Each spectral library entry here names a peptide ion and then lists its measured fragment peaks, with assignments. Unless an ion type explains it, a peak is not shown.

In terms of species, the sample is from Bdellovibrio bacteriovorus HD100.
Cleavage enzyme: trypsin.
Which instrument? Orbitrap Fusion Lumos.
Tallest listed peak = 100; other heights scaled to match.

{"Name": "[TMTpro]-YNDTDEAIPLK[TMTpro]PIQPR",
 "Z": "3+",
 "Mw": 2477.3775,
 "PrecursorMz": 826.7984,
 "ions": [[255.144, 6, "y2-NH3"], [272.171, 14, "y2"], [305.215, 17, "whole tag"], [468.278, 13, "b1"], [582.323, 5, "b2"], [610.366, 33, "y5"], [626.906, 42, "y8(2+)"], [627.406, 53, "y8(2+) iso1"], [643.445, 13, "int. PLK[TMTpro]"], [697.347, 26, "b3"], [783.488, 6, "y11(2+)"], [798.395, 8, "b4"], [913.420, 28, "b5"], [1042.463, 18, "b6"], [1042.668, 6, "y6"], [1113.501, 39, "b7"], [1226.579, 22, "b8"], [1227.590, 22, "b8 iso1"], [1252.803, 76, "y8"], [1253.806, 100, "y8 iso1"]]}
How sure: 99%